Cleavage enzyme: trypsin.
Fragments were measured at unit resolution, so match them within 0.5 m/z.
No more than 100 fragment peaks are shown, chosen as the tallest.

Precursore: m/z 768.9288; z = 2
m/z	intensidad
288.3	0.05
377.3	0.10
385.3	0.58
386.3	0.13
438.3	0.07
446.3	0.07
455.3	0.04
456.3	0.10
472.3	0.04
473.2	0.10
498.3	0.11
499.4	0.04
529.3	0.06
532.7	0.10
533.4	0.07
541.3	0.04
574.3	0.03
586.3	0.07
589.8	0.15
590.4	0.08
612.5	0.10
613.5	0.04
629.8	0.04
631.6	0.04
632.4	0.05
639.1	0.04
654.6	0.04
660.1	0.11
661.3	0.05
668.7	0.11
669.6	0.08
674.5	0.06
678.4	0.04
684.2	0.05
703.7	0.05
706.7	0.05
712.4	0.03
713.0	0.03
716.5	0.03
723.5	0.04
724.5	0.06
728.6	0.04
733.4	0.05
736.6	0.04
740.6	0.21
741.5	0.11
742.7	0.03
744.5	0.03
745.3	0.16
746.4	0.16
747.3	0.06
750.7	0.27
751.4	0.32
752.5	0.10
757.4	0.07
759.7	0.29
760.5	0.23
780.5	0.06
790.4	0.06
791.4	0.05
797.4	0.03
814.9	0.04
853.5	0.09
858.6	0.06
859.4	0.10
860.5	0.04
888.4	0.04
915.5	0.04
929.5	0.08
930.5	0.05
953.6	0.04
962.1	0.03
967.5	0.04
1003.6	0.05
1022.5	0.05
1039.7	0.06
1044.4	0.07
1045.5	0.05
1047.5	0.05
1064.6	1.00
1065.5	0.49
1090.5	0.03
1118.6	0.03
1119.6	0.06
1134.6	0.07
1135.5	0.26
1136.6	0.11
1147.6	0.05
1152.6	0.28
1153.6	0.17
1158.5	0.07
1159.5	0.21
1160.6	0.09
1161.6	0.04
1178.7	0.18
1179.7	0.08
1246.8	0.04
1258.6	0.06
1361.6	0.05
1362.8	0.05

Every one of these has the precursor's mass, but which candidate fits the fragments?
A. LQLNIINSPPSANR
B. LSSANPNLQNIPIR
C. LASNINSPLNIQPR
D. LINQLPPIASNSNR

B - LSSANPNLQNIPIR. Matching the b and y ions to the spectrum gives 4 for A, 19 for B, 7 for C and 5 for D.

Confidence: almost certain, 99%
Annotation: 385.3 y3, 386.3 y3 isotope, 455.3 b5-H2O, 456.3 b5-NH3, 473.2 b5, 498.3 y4, 499.4 y4 isotope, 589.8 y10++, 612.5 y5, 613.5 y5 isotope, 660.1 y12-H2O++, 684.2 b7, 723.5 y6-NH3, 740.6 y6, 741.5 y6 isotope, 780.5 b8-NH3, 797.4 b8, 853.5 y7, 967.5 y8, 1022.5 b10-NH3, 1039.7 b10, 1064.6 y9, 1065.5 y9 isotope, 1134.6 b11-H2O, 1135.5 b11-NH3, 1136.6 b11-NH3 isotope, 1152.6 b11, 1153.6 b11 isotope, 1178.7 y10, 1179.7 y10 isotope, 1362.8 b13